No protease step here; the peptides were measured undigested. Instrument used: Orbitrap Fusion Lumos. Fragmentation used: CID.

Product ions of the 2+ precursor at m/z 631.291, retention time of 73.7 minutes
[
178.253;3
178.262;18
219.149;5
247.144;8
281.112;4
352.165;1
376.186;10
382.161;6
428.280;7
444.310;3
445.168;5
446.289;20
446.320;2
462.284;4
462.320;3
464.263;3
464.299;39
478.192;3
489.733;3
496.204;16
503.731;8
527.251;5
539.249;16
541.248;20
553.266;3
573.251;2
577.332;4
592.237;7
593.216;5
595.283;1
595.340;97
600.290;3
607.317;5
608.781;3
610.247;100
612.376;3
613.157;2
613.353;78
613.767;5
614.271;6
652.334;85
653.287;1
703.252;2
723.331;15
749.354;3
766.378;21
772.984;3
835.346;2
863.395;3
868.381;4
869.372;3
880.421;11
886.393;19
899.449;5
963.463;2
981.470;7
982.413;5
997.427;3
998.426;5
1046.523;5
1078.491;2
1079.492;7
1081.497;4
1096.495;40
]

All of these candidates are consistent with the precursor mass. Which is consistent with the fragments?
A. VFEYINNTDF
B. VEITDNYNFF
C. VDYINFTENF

A
Ion types: b and y; matched: 14 for A, 1 for B and 1 for C.

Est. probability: 0.99
Ion assignments: {"610.25": "y5", "652.33": "b5", "1096.50": "b9", "766.38": "b6", "886.39": "y7", "496.20": "y4", "539.25": "b4", "723.33": "y6", "880.42": "b7", "376.19": "b3", "247.14": "b2", "592.24": "y5-H2O", "981.47": "b8", "382.16": "y3", "593.22": "y5-NH3", "445.17": "internal NNTD", "219.15": "a2", "281.11": "y2", "868.38": "y7-H2O", "869.37": "y7-NH3", "863.40": "b7-NH3", "997.43": "y8-H2O", "749.35": "b6-NH3", "553.27": "internal FEYI", "478.19": "y4-H2O", "1078.49": "b9-H2O", "963.46": "b8-H2O"}